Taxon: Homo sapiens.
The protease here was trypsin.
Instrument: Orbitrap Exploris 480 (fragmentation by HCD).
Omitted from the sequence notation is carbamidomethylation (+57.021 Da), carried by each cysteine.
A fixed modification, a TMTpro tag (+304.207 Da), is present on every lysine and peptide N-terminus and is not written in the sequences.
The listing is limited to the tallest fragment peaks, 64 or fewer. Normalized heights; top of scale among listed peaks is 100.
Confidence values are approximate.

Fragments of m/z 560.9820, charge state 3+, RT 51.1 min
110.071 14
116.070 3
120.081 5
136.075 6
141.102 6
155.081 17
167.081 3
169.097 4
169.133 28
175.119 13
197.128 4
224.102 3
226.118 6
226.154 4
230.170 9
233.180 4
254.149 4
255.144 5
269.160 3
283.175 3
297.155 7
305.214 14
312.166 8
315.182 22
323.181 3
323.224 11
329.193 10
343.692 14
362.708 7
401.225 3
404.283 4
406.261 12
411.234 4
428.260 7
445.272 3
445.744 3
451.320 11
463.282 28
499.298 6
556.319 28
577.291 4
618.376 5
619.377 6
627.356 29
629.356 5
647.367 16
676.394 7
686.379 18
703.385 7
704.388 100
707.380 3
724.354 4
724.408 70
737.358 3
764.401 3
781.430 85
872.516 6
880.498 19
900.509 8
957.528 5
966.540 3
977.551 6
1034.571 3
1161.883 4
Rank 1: TGPSGPVGPAGAVGPR
Assignment confidence: near certain, 99%
Modifications: only the fixed ones
Molecular formula: C67[13C]7H122N20[15N]2O22
Backbone bonds with an ion: 13 of 15
Protein match: Collagen alpha-2(I) chain (COL1A2, P08123)
Position in protein: 981-996
Organism: Homo sapiens
Cleavage: one end was not made by the enzyme
Residues the ladder does not order: P3-S4, G14-P15
Labelled peaks: b_5 = 704.388, y_9 = 781.430, y_8 = 724.408, y_7 = 627.356, int PV-CO = 169.133, b_2 = 463.282, y_6 = 556.319, y_10 = 880.498, b_5-H2O = 686.379, int GP = 155.081, b_4 = 647.367, cleaved tag = 305.214, y_1 = 175.119, b_1 = 406.261, y_3 = 329.193, y_3-NH3 = 312.166, b_7 = 900.509, a_5 = 676.394, int PAGA = 297.155, y_8++ = 362.708, y_4 = 428.260, int PA-CO = 141.102, int GPA = 226.118, y_5 = 499.298, a_7 = 872.516, y_11 = 977.551, b_8 = 957.528, y_2-NH3 = 255.144, b_4-H2O = 629.356, int GPV = 254.149, int PA = 169.097, int PV = 197.128, y_4-NH3 = 411.234, b_2-H2O = 445.272, y_9-NH3 = 764.401, y_8-NH3 = 707.380, y_12 = 1034.571